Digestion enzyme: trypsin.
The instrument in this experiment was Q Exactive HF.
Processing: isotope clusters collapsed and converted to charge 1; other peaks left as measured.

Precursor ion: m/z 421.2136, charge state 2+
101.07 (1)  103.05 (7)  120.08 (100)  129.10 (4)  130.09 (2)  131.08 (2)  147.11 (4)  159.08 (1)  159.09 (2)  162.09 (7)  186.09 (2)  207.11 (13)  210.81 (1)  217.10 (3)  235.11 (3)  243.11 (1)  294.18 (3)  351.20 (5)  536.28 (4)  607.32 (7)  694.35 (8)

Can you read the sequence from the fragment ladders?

The precursor is at m/z 421.2136, its charge is 2+, and its neutral mass is 840.413 Da.

We read the y series from the C-terminus, starting from water plus a proton (19.018):
y1 147.11: +128.09 = K
y2 294.18: +147.07 = F
y3 351.20: +57.02 = G
y5 536.28: +185.08 = possibly A + N, or G + Q (order not shown)
y6 607.32: +71.04 = A
y7 694.35: +87.03 = S
From the final y ion to the whole peptide (MH+): 147.07 = F

Reading, N- to C-terminus: FSA[185.08 Da]GFK (unresolved stretches are given as masses).

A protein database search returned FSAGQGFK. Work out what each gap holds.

The gap of 185.08 is GQ, calculated 185.080.
The peptide's calculated mass is 840.413 Da.

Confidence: 0.99
What each peak is: imm. Q 101.07 | imm. F 120.08 | y1-H2O 129.10 | y1-NH3 130.09 | int(SA-CO) 131.08 | y1 147.11 | int(SA) 159.08 | int(GQ) 186.09 | a2 207.11 | b2-H2O 217.10 | b2 235.11 | int(GQG) 243.11 | y2 294.18 | y3 351.20 | y5 536.28 | y6 607.32 | y7 694.35